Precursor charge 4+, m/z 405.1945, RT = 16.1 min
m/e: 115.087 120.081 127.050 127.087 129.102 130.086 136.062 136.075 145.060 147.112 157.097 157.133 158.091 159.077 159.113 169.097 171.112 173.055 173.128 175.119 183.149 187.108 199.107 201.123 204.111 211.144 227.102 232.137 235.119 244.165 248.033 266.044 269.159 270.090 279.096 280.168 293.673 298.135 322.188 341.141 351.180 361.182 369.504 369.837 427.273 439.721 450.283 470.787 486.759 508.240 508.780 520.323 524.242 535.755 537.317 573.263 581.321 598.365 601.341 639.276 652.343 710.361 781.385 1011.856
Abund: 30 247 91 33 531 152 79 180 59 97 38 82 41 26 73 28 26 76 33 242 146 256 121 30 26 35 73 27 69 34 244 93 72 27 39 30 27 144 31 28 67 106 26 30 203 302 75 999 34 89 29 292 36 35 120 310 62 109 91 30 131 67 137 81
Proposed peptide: TKYDMTPEDYRAK (confidence 99%)
Monoisotopic mass: 1616.7505 Da | Error: -1.0 ppm | Cleavages seen: 7 of 12 | Protein's organism: Caulobacter vibrioides
Assigned peaks:
129.102,y1-H2O
130.086,y1-NH3
136.075,immonium Y
147.112,y1
201.123,y2-NH3
269.159,y4^2
439.721,y7^2
508.240,b4
537.317,y4
639.276,b5
652.343,y5
781.385,y6

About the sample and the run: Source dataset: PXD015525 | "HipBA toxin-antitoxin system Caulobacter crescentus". The sample under study is from Caulobacter vibrioides NA1000. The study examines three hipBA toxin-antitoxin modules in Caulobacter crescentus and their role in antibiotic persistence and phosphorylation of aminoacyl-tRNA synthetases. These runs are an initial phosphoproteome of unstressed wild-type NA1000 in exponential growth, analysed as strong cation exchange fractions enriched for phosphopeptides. Sample details: strain: NA1000; material: cells; genotype: wild type; time: exponential phase; medium: PYE; extract: SCX fraction, IMAC phosphopeptide enrichment. Proteins were cut into peptides with trypsin. Setup: Q Exactive, HCD.